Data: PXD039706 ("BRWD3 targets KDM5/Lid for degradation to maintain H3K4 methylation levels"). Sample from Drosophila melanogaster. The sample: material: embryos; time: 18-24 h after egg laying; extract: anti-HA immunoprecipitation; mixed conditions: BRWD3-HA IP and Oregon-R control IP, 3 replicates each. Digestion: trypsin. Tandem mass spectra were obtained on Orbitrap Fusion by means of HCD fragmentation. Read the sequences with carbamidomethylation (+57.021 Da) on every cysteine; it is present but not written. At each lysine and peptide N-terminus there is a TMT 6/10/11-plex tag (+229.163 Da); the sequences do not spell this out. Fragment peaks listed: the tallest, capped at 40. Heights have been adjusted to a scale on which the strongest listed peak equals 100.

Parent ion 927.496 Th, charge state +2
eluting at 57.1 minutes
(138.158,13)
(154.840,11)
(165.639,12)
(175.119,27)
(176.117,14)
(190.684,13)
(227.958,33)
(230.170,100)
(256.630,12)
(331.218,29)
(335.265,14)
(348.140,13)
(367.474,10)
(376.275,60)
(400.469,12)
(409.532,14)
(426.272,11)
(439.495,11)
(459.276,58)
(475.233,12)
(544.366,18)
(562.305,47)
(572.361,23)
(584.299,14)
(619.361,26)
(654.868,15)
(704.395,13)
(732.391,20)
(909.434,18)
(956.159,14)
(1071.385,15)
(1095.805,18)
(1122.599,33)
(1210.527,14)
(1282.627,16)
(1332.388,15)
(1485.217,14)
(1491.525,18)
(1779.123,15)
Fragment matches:
ion	m/z
intact tag	230.170
b1	331.218
y1	376.275
b2	459.276
a3	544.366
b3	572.361
a4	704.395
b4	732.391
y8	1122.599
y9	1282.627
Candidate sequences:
  TQICPSGYNLDK (confidence 90%)
Theoretical neutral mass: 1852.9759 Da; Cleavages seen: 5 of 11; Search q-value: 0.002; Protein match: RE68558p (CT7856, Q9V4B8); Location: 233-244; Species: Drosophila melanogaster; Neutral mass: 1852.977 Da